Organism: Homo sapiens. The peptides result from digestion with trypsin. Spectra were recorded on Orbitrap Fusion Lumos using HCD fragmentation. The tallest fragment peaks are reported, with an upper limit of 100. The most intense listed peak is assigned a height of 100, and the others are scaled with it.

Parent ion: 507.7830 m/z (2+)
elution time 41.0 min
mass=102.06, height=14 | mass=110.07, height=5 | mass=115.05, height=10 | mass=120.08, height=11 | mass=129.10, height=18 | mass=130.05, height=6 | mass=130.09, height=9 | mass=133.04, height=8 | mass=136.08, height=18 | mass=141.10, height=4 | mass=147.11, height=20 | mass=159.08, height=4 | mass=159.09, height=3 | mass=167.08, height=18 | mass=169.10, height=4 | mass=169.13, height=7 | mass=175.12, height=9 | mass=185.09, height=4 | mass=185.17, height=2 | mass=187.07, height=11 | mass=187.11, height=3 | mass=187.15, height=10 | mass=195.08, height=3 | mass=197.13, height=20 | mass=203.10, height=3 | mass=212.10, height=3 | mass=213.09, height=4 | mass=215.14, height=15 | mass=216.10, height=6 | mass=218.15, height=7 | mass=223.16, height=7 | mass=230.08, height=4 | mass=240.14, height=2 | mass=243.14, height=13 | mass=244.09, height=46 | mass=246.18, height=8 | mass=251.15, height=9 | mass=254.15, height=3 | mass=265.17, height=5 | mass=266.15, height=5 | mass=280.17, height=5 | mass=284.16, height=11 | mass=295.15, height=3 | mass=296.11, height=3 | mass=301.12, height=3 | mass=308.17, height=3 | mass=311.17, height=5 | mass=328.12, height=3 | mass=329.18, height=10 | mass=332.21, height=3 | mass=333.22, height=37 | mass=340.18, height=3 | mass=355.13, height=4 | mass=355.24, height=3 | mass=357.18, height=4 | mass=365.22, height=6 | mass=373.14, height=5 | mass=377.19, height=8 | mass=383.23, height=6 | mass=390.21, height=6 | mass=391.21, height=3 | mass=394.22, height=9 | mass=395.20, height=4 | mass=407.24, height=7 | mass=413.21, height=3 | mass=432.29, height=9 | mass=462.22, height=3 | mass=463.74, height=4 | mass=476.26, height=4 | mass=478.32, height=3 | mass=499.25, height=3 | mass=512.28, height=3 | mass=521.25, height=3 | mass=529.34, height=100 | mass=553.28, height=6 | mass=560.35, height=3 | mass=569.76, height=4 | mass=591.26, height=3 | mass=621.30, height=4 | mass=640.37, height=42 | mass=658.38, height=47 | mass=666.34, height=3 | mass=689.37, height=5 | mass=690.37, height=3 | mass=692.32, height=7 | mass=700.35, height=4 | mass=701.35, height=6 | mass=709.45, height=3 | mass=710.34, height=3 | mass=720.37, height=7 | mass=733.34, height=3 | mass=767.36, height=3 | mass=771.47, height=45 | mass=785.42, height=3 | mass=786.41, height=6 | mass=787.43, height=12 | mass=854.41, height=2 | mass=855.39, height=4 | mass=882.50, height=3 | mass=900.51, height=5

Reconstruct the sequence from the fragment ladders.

The 2+ precursor at m/z 507.7830 corresponds to a neutral mass of 1013.551 Da.

y ladder from the C-terminus, baseline water + proton = 19.018:
y1 147.11: +128.09 = K
y2 246.18: +99.07 = V
y3 333.22: +87.04 = S
y4 432.29: +99.07 = V
y5 529.34: +97.05 = P
y6 658.38: +129.04 = maybe E
y7 771.47: +113.09 = L/I
y8 900.51: +129.04 = E
From the end of the y ladder to the whole peptide (MH+): 114.05 = maybe N, or G + G

We read the b series from the N-terminus, starting from a proton (1.007):
b ion 115.05: +114.04 = maybe N, or G + G
b ion 244.09: +129.04 = E
b ion 357.18: +113.09 = L/I

What the steps support is {114.04}EL{129.04}PVSVK; they leave the rest open. Each L may be isoleucine.

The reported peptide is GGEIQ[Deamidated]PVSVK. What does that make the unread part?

114.04 = GG (calculated 114.043)
129.04 = Q[Deamidated] (calculated 129.043)
Calculated mass 1013.539 Da; observed 1013.551 Da.

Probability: 0.99
Assignments:
ion	m/z
Imm-E	102.06
b2	115.05
y1-H2O	129.10
y1-NH3	130.09
y1	147.11
int GE-CO	159.08
int VS-H2O	169.10
int PV-CO	169.13
int GE	187.07
int VS	187.11
int PV	197.13
int EI-CO	215.14
a3	216.10
int EI	243.14
b3	244.09
y2	246.18
y5 2+	265.17
int PVS-H2O	266.15
int PVS	284.16
a4	329.18
y3	333.22
b4	357.18
int PVSV	383.23
int Q[Deamidated]PVS	413.21
y4	432.29
y5	529.34
y6-H2O	640.37
y6	658.38
y7	771.47
y8-H2O	882.50
y8	900.51